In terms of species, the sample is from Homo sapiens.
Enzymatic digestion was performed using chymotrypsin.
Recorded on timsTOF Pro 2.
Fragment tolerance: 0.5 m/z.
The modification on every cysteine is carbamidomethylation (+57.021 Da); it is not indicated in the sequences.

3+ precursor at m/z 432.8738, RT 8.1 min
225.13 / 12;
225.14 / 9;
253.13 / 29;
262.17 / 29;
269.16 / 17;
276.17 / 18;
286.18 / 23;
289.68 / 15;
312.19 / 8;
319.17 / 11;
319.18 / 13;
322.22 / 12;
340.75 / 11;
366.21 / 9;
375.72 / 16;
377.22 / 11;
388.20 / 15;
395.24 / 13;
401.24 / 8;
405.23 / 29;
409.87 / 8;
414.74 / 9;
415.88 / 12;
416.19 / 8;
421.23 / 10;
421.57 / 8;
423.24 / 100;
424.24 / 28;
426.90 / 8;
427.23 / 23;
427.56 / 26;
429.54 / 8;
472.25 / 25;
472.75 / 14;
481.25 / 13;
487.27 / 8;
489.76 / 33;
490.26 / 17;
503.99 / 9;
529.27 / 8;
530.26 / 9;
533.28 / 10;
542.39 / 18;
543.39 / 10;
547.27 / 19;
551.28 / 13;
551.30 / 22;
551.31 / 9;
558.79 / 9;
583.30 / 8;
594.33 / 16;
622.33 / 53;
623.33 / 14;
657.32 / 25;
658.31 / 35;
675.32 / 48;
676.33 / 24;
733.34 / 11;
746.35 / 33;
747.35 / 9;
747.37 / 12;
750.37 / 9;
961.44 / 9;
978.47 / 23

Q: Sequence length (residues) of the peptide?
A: 10 residues in total.

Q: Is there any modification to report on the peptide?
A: No reportable modification.

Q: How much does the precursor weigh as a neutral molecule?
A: 1295.600 Da, which is the difference m/z − 1.00728 multiplied by 3.

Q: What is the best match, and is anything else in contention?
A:
  ERHQAQIDHY - 99%

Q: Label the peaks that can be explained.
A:
423.24 → b3
622.33 → b5
675.32 → y5
658.31 → y5-NH3
489.76 → b8^2+
746.35 → y6
405.23 → b3-H2O
424.24 → b3 M+1
676.33 → y5 M+1
978.47 → b8
286.18 → b2
427.23 → p-H2O^3+
551.30 → b4
547.27 → y4
276.17 → b4^2+
269.16 → b2-NH3
375.72 → b6^2+
623.33 → b5 M+1
319.18 → y2
395.24 → a3
533.28 → b4-H2O
747.35 → y6 M+1
750.37 → b6
416.19 → y3-H2O
529.27 → y4-H2O

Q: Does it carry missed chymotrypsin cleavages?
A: Missed cleavages: none.

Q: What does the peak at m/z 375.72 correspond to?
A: The peak at m/z 375.72 comes from b6^2+, that is, the first 6 residues (ERHQAQ), charge 2+.

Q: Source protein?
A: Reticulon-4 (RTN4, Q9NQC3), residues 1156 to 1165.